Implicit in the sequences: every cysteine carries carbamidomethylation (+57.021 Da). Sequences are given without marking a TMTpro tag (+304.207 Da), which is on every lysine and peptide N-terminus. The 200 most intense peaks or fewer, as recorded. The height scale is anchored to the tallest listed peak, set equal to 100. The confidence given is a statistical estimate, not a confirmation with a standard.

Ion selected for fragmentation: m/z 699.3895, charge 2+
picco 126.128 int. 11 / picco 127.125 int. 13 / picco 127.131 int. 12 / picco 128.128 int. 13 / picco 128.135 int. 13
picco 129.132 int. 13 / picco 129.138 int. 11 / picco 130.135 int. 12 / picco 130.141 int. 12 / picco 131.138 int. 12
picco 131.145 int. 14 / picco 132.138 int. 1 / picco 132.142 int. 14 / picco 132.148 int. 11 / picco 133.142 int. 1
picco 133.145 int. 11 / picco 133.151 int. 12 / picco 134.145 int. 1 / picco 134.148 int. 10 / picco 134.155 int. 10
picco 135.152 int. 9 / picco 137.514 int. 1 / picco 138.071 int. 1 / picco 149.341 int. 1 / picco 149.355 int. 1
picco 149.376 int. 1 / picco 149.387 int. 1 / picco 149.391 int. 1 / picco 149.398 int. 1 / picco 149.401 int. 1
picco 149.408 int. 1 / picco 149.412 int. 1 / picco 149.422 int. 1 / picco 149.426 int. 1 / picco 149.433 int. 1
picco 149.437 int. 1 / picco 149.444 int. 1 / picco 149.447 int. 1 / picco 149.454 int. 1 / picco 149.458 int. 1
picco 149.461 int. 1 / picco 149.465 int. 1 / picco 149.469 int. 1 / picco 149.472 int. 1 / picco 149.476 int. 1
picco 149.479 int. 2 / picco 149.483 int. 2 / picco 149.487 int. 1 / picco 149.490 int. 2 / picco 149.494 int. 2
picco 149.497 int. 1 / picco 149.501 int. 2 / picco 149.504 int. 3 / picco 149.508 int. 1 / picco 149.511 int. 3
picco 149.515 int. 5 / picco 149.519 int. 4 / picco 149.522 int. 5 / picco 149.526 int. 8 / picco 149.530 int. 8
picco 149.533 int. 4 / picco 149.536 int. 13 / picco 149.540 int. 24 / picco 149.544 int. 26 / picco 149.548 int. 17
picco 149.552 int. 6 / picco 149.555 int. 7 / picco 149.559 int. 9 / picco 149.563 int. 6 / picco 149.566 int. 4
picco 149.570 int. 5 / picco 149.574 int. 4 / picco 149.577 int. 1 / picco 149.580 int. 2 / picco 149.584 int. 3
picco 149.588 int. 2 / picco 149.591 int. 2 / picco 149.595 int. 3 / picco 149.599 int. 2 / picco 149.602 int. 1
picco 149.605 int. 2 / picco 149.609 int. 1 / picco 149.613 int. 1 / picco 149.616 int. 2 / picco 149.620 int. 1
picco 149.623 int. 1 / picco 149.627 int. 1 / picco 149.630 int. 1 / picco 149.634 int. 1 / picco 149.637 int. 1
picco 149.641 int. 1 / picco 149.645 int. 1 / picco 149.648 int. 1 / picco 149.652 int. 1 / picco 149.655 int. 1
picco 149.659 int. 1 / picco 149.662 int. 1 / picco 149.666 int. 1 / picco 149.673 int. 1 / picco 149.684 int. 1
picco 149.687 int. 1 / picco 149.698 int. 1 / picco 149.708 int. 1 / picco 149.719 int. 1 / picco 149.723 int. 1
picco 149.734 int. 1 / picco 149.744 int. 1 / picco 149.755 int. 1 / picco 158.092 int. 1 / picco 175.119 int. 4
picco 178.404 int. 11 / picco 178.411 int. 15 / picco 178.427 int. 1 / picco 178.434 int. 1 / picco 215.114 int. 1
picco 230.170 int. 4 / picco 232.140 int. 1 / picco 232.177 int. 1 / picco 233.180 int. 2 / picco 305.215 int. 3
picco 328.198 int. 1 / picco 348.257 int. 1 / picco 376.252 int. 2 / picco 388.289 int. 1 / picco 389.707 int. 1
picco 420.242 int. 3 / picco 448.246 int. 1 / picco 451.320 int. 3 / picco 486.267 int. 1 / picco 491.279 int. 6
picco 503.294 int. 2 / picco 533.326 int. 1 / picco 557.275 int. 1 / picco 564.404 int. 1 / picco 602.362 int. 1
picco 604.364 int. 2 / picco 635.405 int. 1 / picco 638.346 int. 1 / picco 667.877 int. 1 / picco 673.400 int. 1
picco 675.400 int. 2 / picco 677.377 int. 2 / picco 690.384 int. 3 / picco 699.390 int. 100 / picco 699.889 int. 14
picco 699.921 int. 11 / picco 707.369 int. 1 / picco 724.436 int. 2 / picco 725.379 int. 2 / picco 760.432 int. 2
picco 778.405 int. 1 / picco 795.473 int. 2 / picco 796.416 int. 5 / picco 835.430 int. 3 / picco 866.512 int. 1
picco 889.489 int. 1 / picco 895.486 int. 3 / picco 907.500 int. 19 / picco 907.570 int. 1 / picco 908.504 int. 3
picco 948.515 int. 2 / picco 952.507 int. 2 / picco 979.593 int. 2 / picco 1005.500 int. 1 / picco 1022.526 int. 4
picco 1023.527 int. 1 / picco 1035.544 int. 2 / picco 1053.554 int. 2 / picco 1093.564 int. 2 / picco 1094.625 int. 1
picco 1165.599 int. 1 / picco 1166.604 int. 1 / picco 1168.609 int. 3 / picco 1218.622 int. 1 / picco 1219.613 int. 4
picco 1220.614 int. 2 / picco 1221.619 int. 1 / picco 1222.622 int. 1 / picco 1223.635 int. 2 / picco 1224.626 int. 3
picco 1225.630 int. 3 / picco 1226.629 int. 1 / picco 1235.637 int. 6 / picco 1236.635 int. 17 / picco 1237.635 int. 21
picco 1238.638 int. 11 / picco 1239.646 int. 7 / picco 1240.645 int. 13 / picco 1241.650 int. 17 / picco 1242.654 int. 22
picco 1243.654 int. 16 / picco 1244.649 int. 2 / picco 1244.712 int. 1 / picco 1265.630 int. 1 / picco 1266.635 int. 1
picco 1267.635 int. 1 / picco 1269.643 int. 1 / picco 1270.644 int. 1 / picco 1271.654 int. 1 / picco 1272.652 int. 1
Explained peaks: reporter ion (126.13), reporter ion (127.13), reporter ion (127.13), reporter ion (128.13), reporter ion (128.14), reporter ion (129.13), reporter ion (129.14), reporter ion (130.14), reporter ion (130.14), reporter ion (131.14), reporter ion (131.15), reporter ion (132.14), reporter ion (132.14), reporter ion (132.15), reporter ion (133.14), reporter ion (133.15), reporter ion (133.15), reporter ion (134.15), reporter ion (134.15), reporter ion (134.16), reporter ion (135.15), y1-NH3 (158.09), y1 (175.12), y2-NH3 (215.11), y2 (232.14), whole tag (305.22), y3-NH3 (328.20), a1 (348.26), b1 (376.25), y5-NH3 (486.27), b2 (491.28), y5 (503.29), y6 (602.36), b3 (638.35), y7 (673.40), precursor-H2O(2+) (690.38), precursor(2+) (699.39), precursor(2+) iso1 (699.89), b4-H2O (707.37), b4 (725.38), y8 (760.43), b5-H2O (778.41), b5 (796.42), y9-H2O (889.49), b6 (895.49), y9 (907.50), y9 iso1 (908.50), b7 (952.51), y10-NH3 (1005.50), y10 (1022.53), y10 iso1 (1023.53), b8-H2O (1035.54), b8 (1053.55)
Proposed sequence: ADFSAVGTIGR
Confidence: high, 90%
Modified residues: only the fixed ones
Chemical formula: C55[13C]7H101N15[15N]2O19
Precursor mass error: +0.7 ppm
Explained intensity: 46%
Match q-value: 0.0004
Species: Homo sapiens
Order taken from the database: none

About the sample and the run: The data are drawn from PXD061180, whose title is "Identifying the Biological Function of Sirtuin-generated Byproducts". The biological source of the sample is Homo sapiens. Digestion enzyme: trypsin. Acquired on Orbitrap Fusion Lumos with HCD.